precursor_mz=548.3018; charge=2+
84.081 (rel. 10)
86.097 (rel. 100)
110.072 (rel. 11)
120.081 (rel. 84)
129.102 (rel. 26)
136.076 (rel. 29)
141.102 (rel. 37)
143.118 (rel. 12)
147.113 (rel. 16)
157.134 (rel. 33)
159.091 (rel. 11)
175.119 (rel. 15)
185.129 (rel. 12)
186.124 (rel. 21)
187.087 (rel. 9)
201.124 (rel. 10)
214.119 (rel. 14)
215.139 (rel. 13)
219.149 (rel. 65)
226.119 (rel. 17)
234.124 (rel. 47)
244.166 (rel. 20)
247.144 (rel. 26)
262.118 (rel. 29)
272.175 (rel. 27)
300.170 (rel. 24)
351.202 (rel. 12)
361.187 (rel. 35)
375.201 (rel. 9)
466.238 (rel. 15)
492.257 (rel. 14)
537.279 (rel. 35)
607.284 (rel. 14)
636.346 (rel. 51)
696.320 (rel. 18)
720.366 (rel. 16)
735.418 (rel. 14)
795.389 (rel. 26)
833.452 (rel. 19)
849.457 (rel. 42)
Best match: FVNVVASFGR (99%)
Elemental formula: C51H78N14O13; Mass error: +1.6 ppm; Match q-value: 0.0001; Species: Psylliodes chrysocephalus; Observed mass: 1094.589 Da
Identified fragments: 175.12 = y1 +R, 466.24 = y4 +SFG, 537.28 = y5 +A, 636.35 = y6 +V, 735.42 = y7 +V, 849.46 = y8 +N, 247.14 = b2 +FV, 361.19 = b3 +N, 219.15 = a2, 120.08 = imm F

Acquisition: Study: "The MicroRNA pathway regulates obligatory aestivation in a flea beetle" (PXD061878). The origin of the sample is Psylliodes chrysocephalus. Sample conditions: material: whole body, adult females (pool of 4). The protein sample was treated with trypsin for digestion. Fragmentation: HCD; instrument: Q Exactive.